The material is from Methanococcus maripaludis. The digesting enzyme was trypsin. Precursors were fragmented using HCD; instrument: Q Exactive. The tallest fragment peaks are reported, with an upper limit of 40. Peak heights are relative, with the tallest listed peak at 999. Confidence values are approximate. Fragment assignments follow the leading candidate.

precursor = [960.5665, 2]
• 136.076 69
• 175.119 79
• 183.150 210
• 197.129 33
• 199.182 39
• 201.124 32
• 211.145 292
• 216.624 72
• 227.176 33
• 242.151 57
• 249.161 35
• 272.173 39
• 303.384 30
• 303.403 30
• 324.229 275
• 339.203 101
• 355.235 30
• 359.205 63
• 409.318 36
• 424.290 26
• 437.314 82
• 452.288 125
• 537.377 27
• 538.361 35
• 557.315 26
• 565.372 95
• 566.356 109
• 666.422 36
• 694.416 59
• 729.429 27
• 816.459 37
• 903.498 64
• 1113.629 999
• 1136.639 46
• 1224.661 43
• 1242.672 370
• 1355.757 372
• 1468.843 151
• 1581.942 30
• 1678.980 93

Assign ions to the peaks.
ion	m/z
y1	175.119
int IP-28	183.150
int II-28	199.182
int LS	201.124
int IP	211.145
int II	227.176
b3	242.151
y2	272.173
int IPI	324.229
b4	339.203
y3	359.205
a5	424.290
int IPII	437.314
b5	452.288
a6	537.377
y11^2	557.315
b6	565.372
int PIILE	566.356
y7	729.429
y8	816.459
y9	903.498
y11	1113.629
y12-18	1224.661
y12	1242.672
y13	1355.757
y14	1468.843
y16	1678.980

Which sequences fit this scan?
GAIPIILEPLSSGSLISPR - 0.99

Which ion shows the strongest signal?
Assignment for m/z 1113.629: y11, i.e. the last 11 residues (PLSSGSLISPR), charge 1+.